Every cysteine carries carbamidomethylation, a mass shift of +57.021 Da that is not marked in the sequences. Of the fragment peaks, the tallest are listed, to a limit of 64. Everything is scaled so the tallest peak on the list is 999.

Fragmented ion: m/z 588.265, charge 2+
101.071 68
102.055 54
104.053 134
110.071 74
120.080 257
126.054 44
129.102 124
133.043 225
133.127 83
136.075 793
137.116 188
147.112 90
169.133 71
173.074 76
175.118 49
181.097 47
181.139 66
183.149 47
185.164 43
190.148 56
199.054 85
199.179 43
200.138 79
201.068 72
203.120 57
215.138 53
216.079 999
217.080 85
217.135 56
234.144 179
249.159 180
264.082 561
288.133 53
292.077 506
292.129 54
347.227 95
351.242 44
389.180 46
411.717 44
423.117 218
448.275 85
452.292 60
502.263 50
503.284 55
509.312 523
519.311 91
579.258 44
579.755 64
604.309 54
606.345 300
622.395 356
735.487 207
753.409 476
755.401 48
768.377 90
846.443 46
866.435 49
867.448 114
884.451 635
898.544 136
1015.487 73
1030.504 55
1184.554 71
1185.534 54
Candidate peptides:
#1 CMMFSATLSK (confidence 99%)
Intensity explained: 43%
Protein's organism: Homo sapiens
Peak identities:
147.112: y_1
234.144: y_2
347.227: y_3
448.275: y_4
519.311: y_5
606.345: y_6
753.409: y_7
884.451: y_8
1015.487: y_9
292.077: b_2
423.117: b_3
129.102: y_1-H2O
866.435: y_8-H2O
133.043: a_1
264.082: a_2
579.258: precursor-H2O^2+
579.755: precursor-NH3^2+
215.138: int. TL
104.053: M immonium
120.080: F immonium

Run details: Taxonomy: Homo sapiens. Experimental condition: extract: whole proteome; method: triplex SILAC (light/medium/heavy), basic reversed-phase fractionation, Q Exactive; silac mix: light lenalidomide 1 uM, medium lenalidomide 10 uM, heavy DMSO; fraction: 13. The fragments were produced by HCD.